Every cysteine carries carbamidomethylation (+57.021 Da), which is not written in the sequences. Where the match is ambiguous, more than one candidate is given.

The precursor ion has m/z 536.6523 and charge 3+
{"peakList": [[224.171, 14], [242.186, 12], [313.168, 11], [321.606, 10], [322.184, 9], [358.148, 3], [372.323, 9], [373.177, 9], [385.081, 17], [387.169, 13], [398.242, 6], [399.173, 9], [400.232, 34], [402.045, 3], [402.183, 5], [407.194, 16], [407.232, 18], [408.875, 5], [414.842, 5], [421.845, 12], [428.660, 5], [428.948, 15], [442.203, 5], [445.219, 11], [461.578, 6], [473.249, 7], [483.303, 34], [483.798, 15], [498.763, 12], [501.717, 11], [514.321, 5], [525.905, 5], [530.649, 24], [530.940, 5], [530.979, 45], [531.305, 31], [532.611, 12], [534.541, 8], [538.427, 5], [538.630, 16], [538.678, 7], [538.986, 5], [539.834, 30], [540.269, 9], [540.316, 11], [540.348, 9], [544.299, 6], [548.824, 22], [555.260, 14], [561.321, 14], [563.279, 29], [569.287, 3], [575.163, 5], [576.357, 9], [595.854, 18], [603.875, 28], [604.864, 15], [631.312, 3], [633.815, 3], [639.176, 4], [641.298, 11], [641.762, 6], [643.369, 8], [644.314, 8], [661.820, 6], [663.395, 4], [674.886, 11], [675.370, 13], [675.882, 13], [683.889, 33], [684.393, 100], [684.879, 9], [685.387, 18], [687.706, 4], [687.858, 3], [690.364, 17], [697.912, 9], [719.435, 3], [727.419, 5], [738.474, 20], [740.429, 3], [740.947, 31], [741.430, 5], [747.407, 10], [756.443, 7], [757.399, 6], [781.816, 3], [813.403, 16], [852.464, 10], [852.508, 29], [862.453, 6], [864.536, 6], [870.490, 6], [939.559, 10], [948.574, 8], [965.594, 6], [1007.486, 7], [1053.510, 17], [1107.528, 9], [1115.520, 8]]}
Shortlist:
1) KLCGAILGGPKLPQR - high, 99%
Chemical formula: C71H126N22O18S; Intensity explained: 34%; Cleavages seen: 9 of 14; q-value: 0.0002; Neutral mass: 1606.935 Da; Stretches of unproven order: G4-A5, P10-L12, P13-R15
Explained peaks:
| m/z | ion |
|---|---|
| 242.186 | b2+ |
| 322.184 | b6++ |
| 398.242 | y7++ |
| 400.232 | y3+ |
| 402.183 | int LCGA |
| 407.232 | b8++ |
| 442.203 | b4-NH3+ |
| 483.303 | y9++ |
| 530.649 | precursor-H2O+++ |
| 530.979 | precursor-NH3+++ |
| 539.834 | y10++ |
| 595.854 | b12-H2O++ |
| 603.875 | y12++ |
| 604.864 | b12++ |
| 643.369 | b6+ |
| 675.370 | y13-NH3++ |
| 683.889 | y13++ |
| 738.474 | y6+ |
| 740.429 | y14++ |
| 756.443 | b7+ |
| 852.464 | b9-H2O+ |
| 852.508 | y8+ |
| 870.490 | b9+ |
| 948.574 | y9-NH3+ |
| 965.594 | y9+ |

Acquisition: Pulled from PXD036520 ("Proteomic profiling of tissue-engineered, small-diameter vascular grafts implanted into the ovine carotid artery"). The specimen is from Ovis aries. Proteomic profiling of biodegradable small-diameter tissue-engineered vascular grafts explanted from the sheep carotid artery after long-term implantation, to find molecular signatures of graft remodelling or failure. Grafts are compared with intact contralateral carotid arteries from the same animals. Protein cleavage by trypsin. The instrument used was timsTOF Pro.